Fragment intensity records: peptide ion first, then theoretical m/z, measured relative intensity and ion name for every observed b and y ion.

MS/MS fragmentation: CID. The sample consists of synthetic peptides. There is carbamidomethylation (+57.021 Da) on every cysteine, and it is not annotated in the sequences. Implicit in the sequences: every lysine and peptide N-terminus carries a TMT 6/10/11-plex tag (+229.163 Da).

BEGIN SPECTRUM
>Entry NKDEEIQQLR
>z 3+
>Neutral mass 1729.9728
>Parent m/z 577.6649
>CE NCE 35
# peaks
- 175.119	6 [y_1]
- 288.203	2 [y_2]
- 344.213	3 [b_1]
- 351.239	5 [b_2++]
- 408.753	100 [b_3++]
- 416.262	2 [y_3]
- 473.274	24 [b_4++]
- 537.795	40 [b_5++]
- 544.320	7 [y_4]
- 594.337	19 [b_6++]
- 657.404	20 [y_5]
- 658.367	42 [b_7++]
- 694.391	9 [y_9++]
- 722.396	56 [b_8++]
- 778.938	32 [b_9++]
- 786.447	35 [y_6]
- 816.498	2 [b_3]
- 915.489	44 [y_7]
- 1030.516	5 [y_8]
- 1074.583	1 [b_5]
- 1187.667	2 [b_6]
END SPECTRUM

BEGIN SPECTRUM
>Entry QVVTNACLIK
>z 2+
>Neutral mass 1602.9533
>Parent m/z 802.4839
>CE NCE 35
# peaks
- 358.229	81 [b_1]
- 376.276	82 [y_1]
- 457.297	82 [b_2]
- 489.360	37 [y_2]
- 556.366	75 [b_3]
- 602.444	24 [y_3]
- 657.413	30 [b_4]
- 762.474	44 [y_4]
- 771.456	43 [b_5]
- 833.512	35 [y_5]
- 842.493	35 [b_6]
- 947.555	41 [y_6]
- 1002.524	25 [b_7]
- 1048.602	100 [y_7]
- 1115.608	39 [b_8]
- 1147.671	77 [y_8]
- 1228.692	57 [b_9]
- 1246.739	64 [y_9]
END SPECTRUM

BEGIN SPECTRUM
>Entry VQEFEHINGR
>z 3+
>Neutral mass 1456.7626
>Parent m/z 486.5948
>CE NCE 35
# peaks
- 175.119	5 [y_1]
- 230.137	4 [y_4++]
- 232.140	5 [y_2]
- 298.667	66 [y_5++]
- 329.239	15 [b_1]
- 346.183	64 [y_3]
- 363.188	4 [y_6++]
- 436.722	34 [y_7++]
- 457.297	21 [b_2]
- 459.267	100 [y_4]
- 500.258	59 [b_6++]
- 501.244	42 [y_8++]
- 556.801	13 [b_7++]
- 565.273	8 [y_9++]
- 586.340	79 [b_3]
- 596.326	64 [y_5]
- 613.822	9 [b_8++]
- 642.333	7 [b_9++]
- 725.369	19 [y_6]
- 733.408	27 [b_4]
- 862.451	55 [b_5]
- 872.437	3 [y_7]
- 999.510	2 [b_6]
- 1001.480	2 [y_8]
END SPECTRUM

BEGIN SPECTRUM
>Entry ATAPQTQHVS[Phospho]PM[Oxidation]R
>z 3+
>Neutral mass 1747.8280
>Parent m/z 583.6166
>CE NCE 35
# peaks
- 175.119	7 [y_1]
- 293.606	6 [y_4++]
- 301.207	3 [b_1]
- 322.154	3 [y_2]
- 402.255	7 [b_2]
- 411.670	16 [y_6++]
- 419.207	71 [y_3]
- 473.292	41 [b_3]
- 475.699	43 [y_7++]
- 526.223	16 [y_8++]
- 532.788	100 [b_8++]
- 570.345	9 [b_4]
- 590.252	3 [y_9++]
- 638.779	2 [y_10++]
- 665.821	13 [b_10++]
- 674.297	2 [y_11++]
- 685.274	18 [y_5]
- 698.403	24 [b_5]
- 714.348	4 [b_11++]
- 724.821	15 [y_12++]
- 787.865	34 [b_12++]
- 799.451	14 [b_6]
- 822.333	17 [y_6]
- 927.510	32 [b_7]
- 1051.439	3 [y_8]
END SPECTRUM

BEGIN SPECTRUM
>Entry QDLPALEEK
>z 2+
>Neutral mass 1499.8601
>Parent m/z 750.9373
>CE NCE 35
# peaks
- 358.229	11 [b_1]
- 376.276	15 [y_1]
- 473.256	100 [b_2]
- 505.318	18 [y_2]
- 586.340	41 [b_3]
- 634.361	11 [y_3]
- 683.393	3 [b_4]
- 754.430	5 [b_5]
- 818.482	6 [y_5]
- 867.514	8 [b_6]
- 915.535	78 [y_6]
- 996.556	12 [b_7]
- 1028.619	53 [y_7]
- 1125.599	11 [b_8]
- 1143.646	16 [y_8]
END SPECTRUM

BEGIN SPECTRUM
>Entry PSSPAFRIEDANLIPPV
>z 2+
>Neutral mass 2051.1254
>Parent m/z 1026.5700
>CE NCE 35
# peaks
- 312.192	10 [y_3]
- 607.840	1 [b_9++]
- 665.354	9 [b_10++]
- 757.894	8 [b_12++]
- 814.436	42 [b_13++]
- 870.978	100 [b_14++]
- 919.504	10 [b_15++]
- 968.031	1 [b_16++]
- 1214.673	1 [b_9]
- 1329.700	4 [b_10]
- 1627.864	2 [b_13]
- 1740.948	44 [b_14]
END SPECTRUM

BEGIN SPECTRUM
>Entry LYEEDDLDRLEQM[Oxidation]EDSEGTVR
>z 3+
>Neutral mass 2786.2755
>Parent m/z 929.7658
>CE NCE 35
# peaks
- 432.257	25 [y_4]
- 635.360	17 [b_3]
- 648.331	92 [y_6]
- 648.772	17 [y_11++]
- 689.838	8 [b_9++]
- 763.358	17 [y_7]
- 764.403	17 [b_4]
- 783.365	42 [y_13++]
- 810.901	33 [b_11++]
- 874.931	17 [b_12++]
- 879.430	58 [b_5]
- 892.401	8 [y_8]
- 897.420	83 [y_15++]
- 954.934	33 [y_16++]
- 994.457	58 [b_6]
- 1012.447	17 [y_17++]
- 1012.970	8 [b_14++]
- 1070.483	100 [b_15++]
- 1076.969	17 [y_18++]
- 1167.495	8 [y_10]
- 1178.520	25 [b_17++]
- 1222.568	33 [b_8]
- 1223.022	25 [y_20++]
- 1307.089	8 [b_20++]
END SPECTRUM

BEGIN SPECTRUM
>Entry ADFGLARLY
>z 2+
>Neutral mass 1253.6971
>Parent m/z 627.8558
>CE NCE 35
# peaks
- 295.165	3 [y_2]
- 318.197	2 [y_5++]
- 416.234	100 [b_2]
- 451.266	3 [y_3]
- 480.777	80 [b_7++]
- 522.303	4 [y_4]
- 537.319	16 [b_8++]
- 563.303	10 [b_3]
- 620.324	3 [b_4]
- 635.388	2 [y_5]
- 692.409	10 [y_6]
- 733.408	37 [b_5]
- 804.445	19 [b_6]
- 839.477	85 [y_7]
- 954.504	13 [y_8]
END SPECTRUM

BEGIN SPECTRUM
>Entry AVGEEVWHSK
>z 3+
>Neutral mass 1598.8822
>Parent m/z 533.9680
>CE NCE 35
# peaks
- 301.207	49 [b_1]
- 376.276	25 [y_1]
- 393.727	26 [y_4++]
- 400.276	3 [b_2]
- 443.261	14 [y_5++]
- 457.297	1 [b_3]
- 463.308	100 [y_2]
- 507.782	17 [y_6++]
- 569.298	38 [b_8++]
- 586.340	15 [b_4]
- 600.367	53 [y_3]
- 612.814	11 [b_9++]
- 650.348	3 [y_9++]
- 715.382	34 [b_5]
- 786.446	9 [y_4]
- 814.451	59 [b_6]
- 1000.530	31 [b_7]
END SPECTRUM